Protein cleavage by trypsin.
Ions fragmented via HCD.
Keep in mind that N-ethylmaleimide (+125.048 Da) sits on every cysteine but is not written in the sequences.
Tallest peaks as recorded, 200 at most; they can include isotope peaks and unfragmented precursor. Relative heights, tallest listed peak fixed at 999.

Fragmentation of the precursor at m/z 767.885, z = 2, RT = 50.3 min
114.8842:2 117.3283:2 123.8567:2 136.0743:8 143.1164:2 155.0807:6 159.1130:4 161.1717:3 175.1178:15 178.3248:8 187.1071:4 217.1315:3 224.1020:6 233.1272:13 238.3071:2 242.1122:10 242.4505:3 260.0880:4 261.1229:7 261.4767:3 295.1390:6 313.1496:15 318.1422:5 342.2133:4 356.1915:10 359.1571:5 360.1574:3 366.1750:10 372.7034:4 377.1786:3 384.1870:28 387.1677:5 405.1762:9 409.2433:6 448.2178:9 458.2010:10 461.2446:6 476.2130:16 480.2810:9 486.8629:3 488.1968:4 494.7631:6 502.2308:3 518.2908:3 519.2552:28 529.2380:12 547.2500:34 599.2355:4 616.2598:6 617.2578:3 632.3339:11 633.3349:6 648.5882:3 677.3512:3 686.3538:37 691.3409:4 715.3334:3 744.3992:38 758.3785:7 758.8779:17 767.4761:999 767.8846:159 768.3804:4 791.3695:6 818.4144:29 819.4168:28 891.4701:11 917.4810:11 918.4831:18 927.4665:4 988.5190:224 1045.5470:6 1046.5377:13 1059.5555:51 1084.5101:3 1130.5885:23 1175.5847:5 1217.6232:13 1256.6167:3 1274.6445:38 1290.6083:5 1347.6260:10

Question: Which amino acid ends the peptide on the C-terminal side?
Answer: R, arginine.

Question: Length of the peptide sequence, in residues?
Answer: Its length is 15 residues.

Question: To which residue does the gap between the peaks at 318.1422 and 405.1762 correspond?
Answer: The gap is 87.0340, which matches serine (S), residue mass 87.0320.

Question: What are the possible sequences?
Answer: YPGSAAPFPSVQGTR - 99%

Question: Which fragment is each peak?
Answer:
mz,ion
988.5190,y9
767.8846,precursor(2+)
1059.5555,y10
744.3992,y7
1274.6445,y13
686.3538,y14(2+)
547.2500,b6
384.1870,internal PGSAA
519.2552,a6
1130.5885,y11
758.8779,precursor-H2O(2+)
476.2130,b5
175.1178,y1
313.1496,internal PGSA
233.1272,a2
1217.6232,y12
529.2380,b6-H2O
891.4701,y8
458.2010,b5-H2O
242.1122,internal PGS
448.2178,a5
405.1762,b4
136.0743,Imm-Y
261.1229,b2
155.0807,internal PG
494.7631,y9(2+)
791.3695,b8
224.1020,internal PGS-H2O
461.2446,y4
318.1422,b3
387.1677,b4-H2O
768.3804,precursor(2+) M+1
187.1071,internal SV
159.1130,internal SV-CO
372.7034,y7(2+)
677.3512,y14-H2O(2+)
377.1786,a4

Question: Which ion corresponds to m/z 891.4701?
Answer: m/z 891.4701 is due to y8, that is, the last 8 residues (FPSVQGTR), charge 1+.

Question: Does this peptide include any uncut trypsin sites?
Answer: No site was missed.

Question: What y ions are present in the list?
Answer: y1, y4, y7, y8, y9, y10, y11, y12, y13 and y14.